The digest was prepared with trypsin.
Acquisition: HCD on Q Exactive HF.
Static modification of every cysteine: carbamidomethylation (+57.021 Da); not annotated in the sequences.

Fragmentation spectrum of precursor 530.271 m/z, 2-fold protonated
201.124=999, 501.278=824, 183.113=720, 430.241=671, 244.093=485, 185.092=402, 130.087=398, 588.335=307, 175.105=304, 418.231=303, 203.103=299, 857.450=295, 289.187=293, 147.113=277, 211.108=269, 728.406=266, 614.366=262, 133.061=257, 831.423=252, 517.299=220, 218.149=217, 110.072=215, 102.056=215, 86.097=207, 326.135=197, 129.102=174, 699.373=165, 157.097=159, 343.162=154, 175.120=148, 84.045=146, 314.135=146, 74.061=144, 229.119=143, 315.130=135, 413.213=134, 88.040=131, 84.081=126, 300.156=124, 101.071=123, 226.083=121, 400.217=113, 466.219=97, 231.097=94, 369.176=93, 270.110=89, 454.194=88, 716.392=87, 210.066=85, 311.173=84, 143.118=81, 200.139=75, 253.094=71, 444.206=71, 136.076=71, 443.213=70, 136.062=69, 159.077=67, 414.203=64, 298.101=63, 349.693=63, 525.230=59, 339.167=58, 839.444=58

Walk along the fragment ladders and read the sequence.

Charge 2+ and m/z 530.271 put the neutral mass of the precursor at 1058.527 Da.

The y ladder begins at 19.018 (water plus a proton) and is read from the C-terminus:
y1 147.113: +128.095 = K
y2 218.149: +71.036 = A
y3 289.187: +71.038 = A
y4 418.231: +129.044 = E
y5 517.299: +99.068 = V
y6 588.335: +71.036 = A
y7 716.392: +128.057 = Q
y8 831.423: +115.031 = D
From the final y ion to the full peptide (MH+): 228.11 = possibly D + L/I, or E + V, or M + P

The steps fix [228.11 Da]DQAVEAAK, where a mass stands for residues that they leave open.

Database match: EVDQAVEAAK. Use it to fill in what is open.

228.11 Da is EV, whose residues add up to 228.111.
The whole peptide comes to 1058.524 Da, against 1058.527 measured.

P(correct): 99%
Peak annotations:
84.045 imm. E-H2O
84.081 imm. K-NH3
88.040 imm. D
101.071 imm. Q
102.056 a1
129.102 y1-H2O
130.087 y1-NH3
147.113 y1
200.139 y2-H2O
201.124 a2
211.108 b2-H2O
218.149 y2
229.119 b2
289.187 y3
300.156 int AVE
315.130 int DQA
326.135 b3-H2O
343.162 int VDQ
349.693 y7-H2O++
400.217 y4-H2O
418.231 y4
454.194 b4-H2O
517.299 y5
525.230 b5-H2O
588.335 y6
699.373 y7-NH3
716.392 y7
831.423 y8